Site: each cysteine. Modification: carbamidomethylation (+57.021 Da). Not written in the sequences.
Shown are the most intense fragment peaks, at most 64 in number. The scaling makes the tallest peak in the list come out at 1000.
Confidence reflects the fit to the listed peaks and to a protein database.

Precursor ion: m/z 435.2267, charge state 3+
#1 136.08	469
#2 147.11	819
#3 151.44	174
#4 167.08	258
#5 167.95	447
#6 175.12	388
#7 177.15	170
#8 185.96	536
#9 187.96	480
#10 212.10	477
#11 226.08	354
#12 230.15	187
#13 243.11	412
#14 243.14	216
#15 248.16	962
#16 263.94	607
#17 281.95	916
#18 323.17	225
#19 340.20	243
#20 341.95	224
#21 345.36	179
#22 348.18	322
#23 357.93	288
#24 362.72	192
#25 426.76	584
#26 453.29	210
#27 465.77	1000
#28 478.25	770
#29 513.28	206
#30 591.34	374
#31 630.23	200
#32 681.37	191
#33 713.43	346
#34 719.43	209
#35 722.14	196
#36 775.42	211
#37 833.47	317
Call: NQMPNKITETK (0.99)
Mods: none; Mass error: -1.5 ppm; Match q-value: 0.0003; Precursor neutral mass: 1302.658 Da; Residues whose order the peaks leave open: N1-Q2, T8-E9
Annotated peaks:
147.11 → y1
248.16 → y2
478.25 → y4
591.34 → y5
719.43 → y6
833.47 → y7
465.77 → y8^2
243.11 → b2
230.15 → y2-18
226.08 → b2-17
340.20 → internal PNK
453.29 → internal PNKI

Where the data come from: The sample: organism: Plasmodium falciparum. The protein sample was treated with trypsin for digestion. These are HCD spectra.